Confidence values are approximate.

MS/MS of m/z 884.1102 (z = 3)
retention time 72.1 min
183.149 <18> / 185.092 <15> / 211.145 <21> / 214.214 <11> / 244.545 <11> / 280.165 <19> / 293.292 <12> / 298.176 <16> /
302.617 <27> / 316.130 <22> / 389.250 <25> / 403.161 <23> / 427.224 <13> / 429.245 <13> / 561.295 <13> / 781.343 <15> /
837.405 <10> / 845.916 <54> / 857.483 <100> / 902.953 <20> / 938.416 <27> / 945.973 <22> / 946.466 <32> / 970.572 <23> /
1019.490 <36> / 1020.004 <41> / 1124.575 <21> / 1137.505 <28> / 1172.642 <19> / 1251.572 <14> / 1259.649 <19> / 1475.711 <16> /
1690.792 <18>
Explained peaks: 389.250 y3; 561.295 y5; 857.483 y8; 429.245 y8^2+; 970.572 y9; 1172.642 y11; 1259.649 y12; 1475.711 y14; 1690.792 y17; 845.916 y17^2+; 945.973 y19^2+; 1019.490 y20^2+; 1124.575 y22^2+; 316.130 b2; 403.161 b3; 837.405 y17-NH3^2+; 183.149 int. PI-CO; 185.092 int. SP; 211.145 int. PI; 280.165 int. SPI-H2O; 298.176 int. SPI
Assignment: WESPIFSIGSASESSDIPKAGDITR - probable, 90%
Mods: none; Intensity explained: 68%; Protein: Uncharacterized protein (ASPBRDRAFT_119451, A0A1L9USW0); Position in protein: 763-787; Observed mass: 2649.309 Da; Stretches of unproven order: W1-E2, P4-I5, S7-I8, G9-A11, S12-E13, S15-D16, P18-A20, G21-D22, I23-R25

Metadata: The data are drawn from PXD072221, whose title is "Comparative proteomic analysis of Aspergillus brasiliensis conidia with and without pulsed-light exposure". Organism(s): Aspergillus brasiliensis CBS 101740. Recorded for this sample: strain: CBS 101740; material: conidia; treatment: untreated control; dose: 0 J/cm2. Proteins were subjected to digestion with trypsin. Acquisition instrument: Q Exactive HF.